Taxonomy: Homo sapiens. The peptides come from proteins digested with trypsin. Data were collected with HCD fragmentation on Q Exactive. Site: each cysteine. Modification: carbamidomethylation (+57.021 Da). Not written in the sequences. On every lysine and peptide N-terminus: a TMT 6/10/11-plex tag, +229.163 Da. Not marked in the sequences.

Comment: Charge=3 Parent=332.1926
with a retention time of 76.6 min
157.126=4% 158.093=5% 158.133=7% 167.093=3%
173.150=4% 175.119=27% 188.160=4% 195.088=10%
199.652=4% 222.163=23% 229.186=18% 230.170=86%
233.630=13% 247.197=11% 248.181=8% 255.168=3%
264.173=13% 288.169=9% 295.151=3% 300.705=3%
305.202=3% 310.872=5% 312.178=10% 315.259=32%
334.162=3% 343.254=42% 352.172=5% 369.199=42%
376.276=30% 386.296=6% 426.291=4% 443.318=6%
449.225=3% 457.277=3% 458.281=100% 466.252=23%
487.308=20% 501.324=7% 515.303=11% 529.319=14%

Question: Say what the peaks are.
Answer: y1-NH3 (158.09), y1 (175.12), cleaved tag (230.17), y4²⁺ (233.63), y2-NH3 (295.15), y2 (312.18), y3-NH3 (352.17), y3 (369.20), y4-NH3 (449.23), y4 (466.25), a3 (501.32), b3 (529.32)

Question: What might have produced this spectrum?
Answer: {"GLEPGHR": "95%"}

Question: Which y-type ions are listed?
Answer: y1, y2, y3 and y4.

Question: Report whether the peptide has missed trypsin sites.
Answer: No missed sites.